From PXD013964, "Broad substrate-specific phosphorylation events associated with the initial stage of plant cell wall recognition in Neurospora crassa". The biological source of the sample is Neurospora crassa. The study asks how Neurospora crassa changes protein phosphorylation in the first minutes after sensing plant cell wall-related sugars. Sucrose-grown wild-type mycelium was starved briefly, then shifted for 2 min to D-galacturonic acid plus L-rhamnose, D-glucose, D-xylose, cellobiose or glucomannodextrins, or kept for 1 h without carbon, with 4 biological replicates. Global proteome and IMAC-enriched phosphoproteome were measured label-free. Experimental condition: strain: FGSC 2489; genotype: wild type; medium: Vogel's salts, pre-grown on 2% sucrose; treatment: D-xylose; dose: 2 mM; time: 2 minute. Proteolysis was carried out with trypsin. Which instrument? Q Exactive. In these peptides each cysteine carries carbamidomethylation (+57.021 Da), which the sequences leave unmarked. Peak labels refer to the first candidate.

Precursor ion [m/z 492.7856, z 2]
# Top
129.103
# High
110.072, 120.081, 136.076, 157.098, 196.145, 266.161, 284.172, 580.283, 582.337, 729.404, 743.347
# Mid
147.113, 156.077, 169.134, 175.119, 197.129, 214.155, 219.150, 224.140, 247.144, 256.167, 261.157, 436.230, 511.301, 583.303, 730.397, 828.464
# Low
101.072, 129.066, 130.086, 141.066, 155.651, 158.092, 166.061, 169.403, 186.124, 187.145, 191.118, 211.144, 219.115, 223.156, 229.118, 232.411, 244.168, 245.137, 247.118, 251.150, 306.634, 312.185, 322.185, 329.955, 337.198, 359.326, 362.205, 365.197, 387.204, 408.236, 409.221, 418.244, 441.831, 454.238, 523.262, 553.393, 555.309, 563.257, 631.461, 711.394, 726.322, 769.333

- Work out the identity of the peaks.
  147.113,y1 +K
284.172,y2 +H
511.301,y5 +GGI
582.337,y6 +A
729.404,y7 +F
828.464,y8 +V
157.098,b2 +GV
256.167,b3 +V
130.086,y1-NH3
266.161,y2-H2O
129.103,a2
101.072,int AG-CO
129.066,int AG
191.118,int FA-CO
219.115,int FA
219.150,int VF-CO
223.156,int IH-CO
247.144,int VF
251.150,int IH
110.072,imm H
120.081,imm F

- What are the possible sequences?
  GVVFAGGIHK [0.99]

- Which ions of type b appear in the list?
  b2 and b3.

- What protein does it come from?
  alanine--glyoxylate transaminase (NCU01821, Q7RWC1), residues 394 to 403.

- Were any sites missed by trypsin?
  No missed sites.